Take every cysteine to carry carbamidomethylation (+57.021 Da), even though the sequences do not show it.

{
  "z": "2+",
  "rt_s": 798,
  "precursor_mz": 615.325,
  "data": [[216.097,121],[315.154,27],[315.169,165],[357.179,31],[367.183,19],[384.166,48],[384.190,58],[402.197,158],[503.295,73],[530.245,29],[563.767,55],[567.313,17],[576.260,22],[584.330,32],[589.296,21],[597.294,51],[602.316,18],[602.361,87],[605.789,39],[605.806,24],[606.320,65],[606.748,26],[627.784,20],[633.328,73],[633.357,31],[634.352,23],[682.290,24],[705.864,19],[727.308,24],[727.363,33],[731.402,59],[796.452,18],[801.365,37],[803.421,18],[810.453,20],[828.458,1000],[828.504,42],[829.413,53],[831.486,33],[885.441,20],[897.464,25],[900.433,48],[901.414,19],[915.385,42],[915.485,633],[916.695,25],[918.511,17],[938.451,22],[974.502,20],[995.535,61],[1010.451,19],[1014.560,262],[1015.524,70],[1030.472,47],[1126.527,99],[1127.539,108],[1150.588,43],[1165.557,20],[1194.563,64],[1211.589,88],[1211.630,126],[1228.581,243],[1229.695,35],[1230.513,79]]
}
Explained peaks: y5 = 503.295, y6 = 602.361, y7 = 731.402, y8 = 828.458, y9 = 915.485, y10 = 1014.560, b2 = 216.097, b3 = 315.169, b4 = 402.197, b7 = 727.363, b9 = 885.441, y8-H2O = 810.453, y9-H2O = 897.464, b4-H2O = 384.190, precursor-H2O 2+ = 606.320
Candidates, best first:
- TNVSPEVASGIR | 0.99
Formula: C51H88N16O19
Explained intensity: 56%
Backbone bonds with an ion: 7 of 11
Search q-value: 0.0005
Neutral mass: 1228.635 Da

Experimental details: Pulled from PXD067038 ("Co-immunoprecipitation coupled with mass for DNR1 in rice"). Sample organism: Oryza sativa. Recorded for this sample: strain: Zhonghua 11; genotype: pAct::DNR1-Flag transgenic; treatment: anti-Flag co-immunoprecipitation of DNR1-Flag; extract: anti-Flag immunoprecipitate, gel band. The digest was prepared with trypsin. Recorded with CID fragmentation (instrument: autoflex).